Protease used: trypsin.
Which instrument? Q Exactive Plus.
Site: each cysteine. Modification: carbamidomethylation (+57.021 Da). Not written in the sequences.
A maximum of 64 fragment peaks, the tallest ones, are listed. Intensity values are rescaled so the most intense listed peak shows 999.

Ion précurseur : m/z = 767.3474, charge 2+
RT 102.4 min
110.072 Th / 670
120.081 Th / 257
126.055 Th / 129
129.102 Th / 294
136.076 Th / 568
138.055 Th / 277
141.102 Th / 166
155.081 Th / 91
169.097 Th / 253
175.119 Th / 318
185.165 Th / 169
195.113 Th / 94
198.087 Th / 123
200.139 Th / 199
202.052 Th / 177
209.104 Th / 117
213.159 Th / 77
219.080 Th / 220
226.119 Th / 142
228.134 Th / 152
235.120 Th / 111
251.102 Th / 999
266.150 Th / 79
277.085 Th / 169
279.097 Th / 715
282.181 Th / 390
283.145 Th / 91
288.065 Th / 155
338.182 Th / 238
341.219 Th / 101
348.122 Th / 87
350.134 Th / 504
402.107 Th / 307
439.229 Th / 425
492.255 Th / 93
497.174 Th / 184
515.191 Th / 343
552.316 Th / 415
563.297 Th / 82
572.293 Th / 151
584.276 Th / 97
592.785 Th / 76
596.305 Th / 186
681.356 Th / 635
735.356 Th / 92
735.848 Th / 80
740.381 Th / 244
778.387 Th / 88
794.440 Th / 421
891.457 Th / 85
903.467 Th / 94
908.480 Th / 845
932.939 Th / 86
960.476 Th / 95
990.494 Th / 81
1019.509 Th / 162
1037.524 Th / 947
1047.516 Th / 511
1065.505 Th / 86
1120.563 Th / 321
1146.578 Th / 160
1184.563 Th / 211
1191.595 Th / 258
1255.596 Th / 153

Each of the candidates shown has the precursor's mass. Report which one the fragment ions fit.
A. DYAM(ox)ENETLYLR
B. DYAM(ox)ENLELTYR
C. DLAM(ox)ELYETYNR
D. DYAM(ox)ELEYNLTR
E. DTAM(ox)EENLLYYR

B
Per candidate, the matched b and y ions number 10 for A, 14 for B, 1 for C, 9 for D and 2 for E.

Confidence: confident, 99%
Peak identities:
a2 251.102
y8 1037.524
y7 908.480
b2 279.097
y5 681.356
immonium Y 136.076
b3 350.134
y3 439.229
y6 794.440
y4 552.316
y9-CH4SO 1120.563
y1 175.119
y10-CH4SO 1191.595
y2 338.182
AM(ox) internal 219.080
y9 1184.563
NL-CO internal 200.139
b4 497.174
M(ox)E internal 277.085
y8-H2O 1019.509
y10 1255.596
NL internal 228.134
y9-NH3++ 584.276
AM(ox)E internal 348.122
y7-NH3 891.457
y9++ 592.785